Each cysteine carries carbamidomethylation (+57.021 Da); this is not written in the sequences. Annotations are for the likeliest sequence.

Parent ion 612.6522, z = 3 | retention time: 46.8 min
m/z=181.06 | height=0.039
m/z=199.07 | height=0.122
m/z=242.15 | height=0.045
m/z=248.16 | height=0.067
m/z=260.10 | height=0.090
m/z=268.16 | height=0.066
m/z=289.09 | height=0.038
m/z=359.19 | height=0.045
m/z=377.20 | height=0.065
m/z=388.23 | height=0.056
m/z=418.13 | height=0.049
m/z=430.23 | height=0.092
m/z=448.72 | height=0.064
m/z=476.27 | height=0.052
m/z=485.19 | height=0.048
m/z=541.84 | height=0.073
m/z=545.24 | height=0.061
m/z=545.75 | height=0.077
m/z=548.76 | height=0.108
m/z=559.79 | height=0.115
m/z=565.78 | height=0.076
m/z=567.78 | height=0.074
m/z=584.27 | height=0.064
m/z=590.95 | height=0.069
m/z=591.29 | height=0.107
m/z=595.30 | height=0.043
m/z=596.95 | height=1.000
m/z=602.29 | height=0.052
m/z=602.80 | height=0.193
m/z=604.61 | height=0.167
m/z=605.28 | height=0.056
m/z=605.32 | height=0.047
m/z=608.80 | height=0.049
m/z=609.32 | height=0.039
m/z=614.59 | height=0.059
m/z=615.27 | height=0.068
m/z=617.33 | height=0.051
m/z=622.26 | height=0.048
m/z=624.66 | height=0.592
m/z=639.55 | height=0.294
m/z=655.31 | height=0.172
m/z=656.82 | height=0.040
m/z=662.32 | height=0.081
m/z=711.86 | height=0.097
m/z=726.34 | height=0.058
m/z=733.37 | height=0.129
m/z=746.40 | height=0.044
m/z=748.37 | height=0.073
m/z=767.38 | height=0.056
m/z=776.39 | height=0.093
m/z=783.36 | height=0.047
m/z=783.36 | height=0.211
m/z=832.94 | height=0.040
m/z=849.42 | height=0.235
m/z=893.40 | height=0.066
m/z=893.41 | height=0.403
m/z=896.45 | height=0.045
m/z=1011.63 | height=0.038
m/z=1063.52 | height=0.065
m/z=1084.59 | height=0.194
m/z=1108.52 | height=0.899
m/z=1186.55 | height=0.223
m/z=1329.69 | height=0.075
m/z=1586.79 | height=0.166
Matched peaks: 1108.52 (b10), 711.86 (y13^2), 430.23 (y4), 662.32 (y12^2), 268.16 (b3-H2O), 767.38 (y14-NH3^2)
Sequences that fit:
- ATIQVYEDTSGIKPGEK - fairly confident, 90%
Modifications: none
Molecular formula: C80H130N20O29
Calculated monoisotopic mass: 1834.9313 Da
Precursor mass error: +1.9 ppm
Share of listed intensity explained: 16%
Backbone bonds with an ion: 4 of 16
Protein: A-type ATP synthase subunit A (atpA, A0A1N5S1F9)
Protein's organism: Cuniculiplasma divulgatum
Neutral mass: 1834.935 Da
Order taken from the database: A1-Q4, Y6-S10, G11-K13, P14-K17

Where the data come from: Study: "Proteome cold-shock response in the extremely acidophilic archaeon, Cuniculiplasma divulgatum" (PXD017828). In terms of species, the sample is from Cuniculiplasma divulgatum. Experimental condition: strain: S5 (JCM 30642T); material: cells; medium: modified DSMZ medium 88. Protein cleavage by trypsin.